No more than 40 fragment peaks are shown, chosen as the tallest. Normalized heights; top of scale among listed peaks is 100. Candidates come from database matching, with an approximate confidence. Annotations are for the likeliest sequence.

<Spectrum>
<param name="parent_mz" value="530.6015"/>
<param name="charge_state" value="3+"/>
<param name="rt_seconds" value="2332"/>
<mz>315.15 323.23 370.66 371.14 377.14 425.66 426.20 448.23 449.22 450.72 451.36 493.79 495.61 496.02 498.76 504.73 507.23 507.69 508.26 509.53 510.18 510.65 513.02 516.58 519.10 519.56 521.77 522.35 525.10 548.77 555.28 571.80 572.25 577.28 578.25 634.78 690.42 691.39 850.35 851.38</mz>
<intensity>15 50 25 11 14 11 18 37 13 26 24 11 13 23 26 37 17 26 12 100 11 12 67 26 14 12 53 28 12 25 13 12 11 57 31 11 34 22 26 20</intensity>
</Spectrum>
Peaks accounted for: 377.14 y3; 448.23 y4; 577.28 y5; 690.42 y6; 850.35 y7; 426.20 y7^2+; 555.28 b2; 450.72 b5^2+; 507.69 b6^2+; 571.80 b7^2+; 449.22 y4 isotope
Rank 1: (+304.21)-YSGQC(+57.02)LEATTR
How sure: high
Alternative assignments: -
Chemical formula: C60[13C]7H109N17[15N]2O23S
Monoisotopic mass: 1588.7840 Da
Explained intensity: 27%
Backbone bonds with an ion: 6 of 10
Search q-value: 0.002
Taxon: Streptomyces formicae

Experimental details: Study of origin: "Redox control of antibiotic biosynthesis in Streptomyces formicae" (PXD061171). Sample: Streptomyces formicae. Proteins were subjected to digestion with trypsin. The instrument was Orbitrap Eclipse, and the fragmentation method was CID. Fragment masses are of low resolution, good to about 0.5 m/z.